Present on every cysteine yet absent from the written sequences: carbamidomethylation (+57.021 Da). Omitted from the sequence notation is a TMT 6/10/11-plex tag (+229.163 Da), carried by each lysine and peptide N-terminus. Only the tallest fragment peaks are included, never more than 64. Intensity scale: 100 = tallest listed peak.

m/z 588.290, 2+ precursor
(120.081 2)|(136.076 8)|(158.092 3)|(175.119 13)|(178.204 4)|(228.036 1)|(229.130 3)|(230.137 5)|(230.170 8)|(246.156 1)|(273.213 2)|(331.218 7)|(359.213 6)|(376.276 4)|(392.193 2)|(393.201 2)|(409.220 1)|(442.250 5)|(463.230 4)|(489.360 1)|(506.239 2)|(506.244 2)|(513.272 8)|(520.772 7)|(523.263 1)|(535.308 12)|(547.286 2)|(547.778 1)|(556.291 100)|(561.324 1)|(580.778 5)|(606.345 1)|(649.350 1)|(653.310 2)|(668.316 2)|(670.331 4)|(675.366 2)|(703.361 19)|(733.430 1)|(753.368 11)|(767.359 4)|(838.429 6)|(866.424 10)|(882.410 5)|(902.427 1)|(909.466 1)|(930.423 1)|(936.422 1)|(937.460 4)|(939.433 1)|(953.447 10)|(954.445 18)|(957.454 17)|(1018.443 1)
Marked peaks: 120.081 -> imm. F, 136.076 -> imm. Y, 158.092 -> y1-17, 175.119 -> y1, 229.130 -> y2-17, 230.170 -> intact tag, 246.156 -> y2, 331.218 -> a1, 359.213 -> b1, 392.193 -> y3-17, 409.220 -> y3, 442.250 -> b2-64, 506.239 -> y4-17, 506.244 -> b2, 523.263 -> y4, 556.291 -> p-64(2+), 653.310 -> b3, 670.331 -> y5, 703.361 -> b4-64, 753.368 -> y6-64, 767.359 -> b4, 866.424 -> b5-64, 902.427 -> a5, 930.423 -> b5, 937.460 -> b6-64
Plausible peptides:
1. EM(ox)FNYAR - 99%
PTMs: oxidation on M2
Theoretical neutral mass: 1174.5644 Da
Share of listed intensity explained: 63%
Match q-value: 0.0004
From protein: 26S proteasome regulatory subunit 10B (Psmc6, P62334)

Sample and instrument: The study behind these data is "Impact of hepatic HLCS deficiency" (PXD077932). In terms of species, the sample is from Mus musculus. Sample conditions: run type: fraction series; material: liver; genotype: Hlcs floxed; time: 24 h fasted; tmt mix: eGFP-injected control and iCre-injected Hlcs liver knockout; fraction: 21. The protease used was trypsin. The instrument in this experiment was Orbitrap Fusion Lumos; ions were fragmented by HCD.